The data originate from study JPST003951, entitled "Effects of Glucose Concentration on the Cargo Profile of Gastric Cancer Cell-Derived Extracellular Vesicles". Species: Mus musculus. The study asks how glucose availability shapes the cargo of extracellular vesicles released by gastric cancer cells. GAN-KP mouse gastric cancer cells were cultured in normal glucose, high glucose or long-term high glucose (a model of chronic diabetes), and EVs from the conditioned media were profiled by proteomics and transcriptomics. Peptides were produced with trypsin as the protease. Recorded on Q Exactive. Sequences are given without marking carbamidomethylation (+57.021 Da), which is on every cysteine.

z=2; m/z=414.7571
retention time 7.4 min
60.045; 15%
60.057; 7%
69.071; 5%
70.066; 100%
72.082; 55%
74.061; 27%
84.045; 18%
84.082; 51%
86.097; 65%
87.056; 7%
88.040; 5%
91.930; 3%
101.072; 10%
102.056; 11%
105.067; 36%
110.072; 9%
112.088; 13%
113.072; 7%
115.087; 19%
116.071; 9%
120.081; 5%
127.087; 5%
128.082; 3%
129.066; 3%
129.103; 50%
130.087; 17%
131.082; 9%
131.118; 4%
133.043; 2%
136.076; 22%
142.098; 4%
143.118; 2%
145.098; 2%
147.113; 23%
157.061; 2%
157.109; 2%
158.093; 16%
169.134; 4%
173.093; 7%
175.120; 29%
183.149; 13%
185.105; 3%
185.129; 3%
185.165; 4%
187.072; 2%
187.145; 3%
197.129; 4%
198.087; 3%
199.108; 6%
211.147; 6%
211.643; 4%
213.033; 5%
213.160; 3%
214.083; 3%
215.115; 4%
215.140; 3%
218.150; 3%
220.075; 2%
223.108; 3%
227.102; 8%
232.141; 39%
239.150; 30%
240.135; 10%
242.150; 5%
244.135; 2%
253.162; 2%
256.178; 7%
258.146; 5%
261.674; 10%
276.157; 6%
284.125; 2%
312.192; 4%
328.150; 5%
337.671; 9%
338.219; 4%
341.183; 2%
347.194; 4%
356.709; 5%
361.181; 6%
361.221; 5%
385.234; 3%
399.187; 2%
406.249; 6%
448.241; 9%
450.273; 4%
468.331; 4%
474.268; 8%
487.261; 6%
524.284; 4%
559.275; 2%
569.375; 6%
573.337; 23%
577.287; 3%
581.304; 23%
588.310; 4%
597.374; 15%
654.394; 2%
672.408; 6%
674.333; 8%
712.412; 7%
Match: VRVIEGR, 75%
Assignments: 175.12: y1 | 232.14: y2 | 361.18: y3 | 474.27: y4 | 573.34: y5 | 256.18: b2 | 468.33: b4 | 597.37: b5 | 654.39: b6 | 157.11: y1-H2O | 158.09: y1-NH3 | 215.12: y2-NH3 | 712.41: y6-NH3 | 356.71: y6-NH3²⁺ | 239.15: b2-NH3 | 338.22: b3-NH3 | 569.38: a5 | 406.25: prec-NH3²⁺ | 72.08: immonium V | 84.05: immonium E-H2O | 86.10: immonium L/I | 102.06: immonium E | 112.09: immonium R-NH3